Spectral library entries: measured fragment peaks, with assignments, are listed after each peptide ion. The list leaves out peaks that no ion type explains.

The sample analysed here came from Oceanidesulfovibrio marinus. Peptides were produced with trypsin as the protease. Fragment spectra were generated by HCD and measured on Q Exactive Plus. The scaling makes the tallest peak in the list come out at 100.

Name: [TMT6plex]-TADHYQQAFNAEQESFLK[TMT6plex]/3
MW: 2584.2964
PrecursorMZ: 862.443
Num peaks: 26
120.0805 5 immonium F
136.0755 4 immonium Y
230.1695 69 whole tag
303.2219 4 a1
327.6727 4 b4++
331.2169 24 b1
376.2745 100 y1
402.2539 8 b2
409.2028 3 b5++
473.2338 10 b6++
489.3582 31 y2
517.2830 4 b3
537.2646 15 b7++
572.7820 20 b8++
636.4261 6 y3
646.3187 4 b9++
703.3378 10 b10++
723.4583 12 y4
738.8563 9 b11++
794.8659 5 b12-NH3++
852.5022 9 y5
945.4615 5 b6
966.4444 3 b15-H2O++
980.5566 6 y6
1294.6743 25 y9
1494.7739 7 y11-H2O
Chance of being right: 99%

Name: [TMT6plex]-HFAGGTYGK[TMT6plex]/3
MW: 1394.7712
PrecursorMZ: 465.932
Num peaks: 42
110.0715 2 immonium H
120.0810 37 immonium F
136.0756 69 immonium Y
184.1179 1 b1++
191.1180 2 internal FA-CO
198.0870 2 internal GGT-H2O
216.0981 2 internal GGT
219.1128 3 internal FA
230.1701 18 whole tag
237.1230 10 internal TY-CO
247.1069 1 internal TY-H2O
257.6521 22 b2++
265.1181 2 internal TY
276.1337 2 internal FAG
293.1706 13 b3++
298.6834 8 y3++
321.6812 15 b4++
333.1549 3 internal FAGG
339.2338 4 a1
350.1919 16 b5++
367.2287 46 b1
368.7130 3 y5-H2O++
376.2753 19 y1
391.7103 19 b6-H2O++
397.2237 1 y6-H2O++
400.7158 3 b6++
433.2968 100 y2
459.9268 2 p-H2O+++
486.3025 3 a2
514.2975 18 b2
585.3345 12 b3
596.3599 31 y3
642.3554 9 b4
671.3815 3 a5
697.4084 3 y4
699.3779 14 b5
754.4260 3 y5
772.4286 3 a6
782.4130 8 b6-H2O
793.4413 3 y6-H2O
800.4260 7 b6
811.4514 5 y6
Chance of being right: 99%